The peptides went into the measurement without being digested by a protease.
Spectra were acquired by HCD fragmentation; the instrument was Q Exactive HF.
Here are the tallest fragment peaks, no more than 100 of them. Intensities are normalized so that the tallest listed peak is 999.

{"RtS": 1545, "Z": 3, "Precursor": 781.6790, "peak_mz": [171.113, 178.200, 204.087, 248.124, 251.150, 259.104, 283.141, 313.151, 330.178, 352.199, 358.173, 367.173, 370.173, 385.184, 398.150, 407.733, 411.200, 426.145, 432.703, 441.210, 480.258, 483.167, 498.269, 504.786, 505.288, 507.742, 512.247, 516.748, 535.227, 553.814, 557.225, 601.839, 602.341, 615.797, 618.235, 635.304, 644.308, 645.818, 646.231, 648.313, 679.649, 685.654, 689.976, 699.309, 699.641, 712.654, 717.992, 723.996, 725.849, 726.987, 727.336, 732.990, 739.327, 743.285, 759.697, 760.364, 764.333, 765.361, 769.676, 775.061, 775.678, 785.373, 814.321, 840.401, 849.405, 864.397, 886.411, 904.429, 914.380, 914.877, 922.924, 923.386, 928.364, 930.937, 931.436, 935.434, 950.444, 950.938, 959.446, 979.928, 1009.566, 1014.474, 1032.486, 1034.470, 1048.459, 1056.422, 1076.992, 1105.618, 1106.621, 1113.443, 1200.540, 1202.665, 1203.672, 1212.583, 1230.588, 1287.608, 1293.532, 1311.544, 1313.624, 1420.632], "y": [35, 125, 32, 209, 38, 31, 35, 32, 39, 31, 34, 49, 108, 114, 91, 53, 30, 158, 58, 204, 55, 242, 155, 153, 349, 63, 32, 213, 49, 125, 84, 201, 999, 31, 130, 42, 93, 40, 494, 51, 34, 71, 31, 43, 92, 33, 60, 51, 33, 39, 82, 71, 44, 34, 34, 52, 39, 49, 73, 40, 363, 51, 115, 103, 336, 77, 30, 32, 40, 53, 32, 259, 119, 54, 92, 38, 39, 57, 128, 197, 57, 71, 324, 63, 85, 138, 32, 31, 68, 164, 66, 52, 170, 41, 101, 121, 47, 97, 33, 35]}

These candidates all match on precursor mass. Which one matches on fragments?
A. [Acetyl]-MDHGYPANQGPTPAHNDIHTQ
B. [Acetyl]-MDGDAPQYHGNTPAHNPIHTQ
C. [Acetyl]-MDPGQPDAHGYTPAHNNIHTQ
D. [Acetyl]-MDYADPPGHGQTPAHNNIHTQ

Answer: A
Series b and y, matched ions: 30 for A, 6 for B, 8 for C and 6 for D.

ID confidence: 0.99
Fragment annotation:
248.124,y2
385.184,y3
498.269,y4
727.336,y6
864.397,y7
432.703,y7 2+
935.434,y8
1032.486,y9
516.748,y9 2+
1230.588,y11
615.797,y11 2+
1287.608,y12
644.308,y12 2+
765.361,y14 2+
849.405,y16 2+
930.937,y17 2+
959.446,y18 2+
685.654,y19 3+
723.996,y20 3+
426.145,b3
483.167,b4
646.231,b5
743.285,b6
814.321,b7
928.364,b8
1056.422,b9
1113.443,b10
557.225,b10 2+
1311.544,b12
923.386,b17 2+
979.928,b18 2+
1048.459,b19 2+
367.173,y3-H2O
480.258,y4-H2O
1014.474,y9-H2O
507.742,y9-H2O 2+
1212.583,y11-H2O
635.304,y12-H2O 2+
840.401,y16-H2O 2+
950.444,y18-H2O 2+
950.938,y18-NH3 2+
1293.532,b12-H2O
914.380,b17-H2O 2+
914.877,b17-NH3 2+
398.150,a3
618.235,a5
775.678,prec-H2O 3+
251.150,internal-IH
283.141,internal-PAN
352.199,internal-IHT
411.200,internal-PANQ
535.227,internal-PAHND
648.313,internal-PAHNDI
931.436,y17 2+ isotope
Another precursor seems to contribute: SGGGVPPPPPPPPPPRG, charge 2, m/z 780.42; its peaks: b4 259.104, b5 358.173, y11 1105.618, y12 1202.665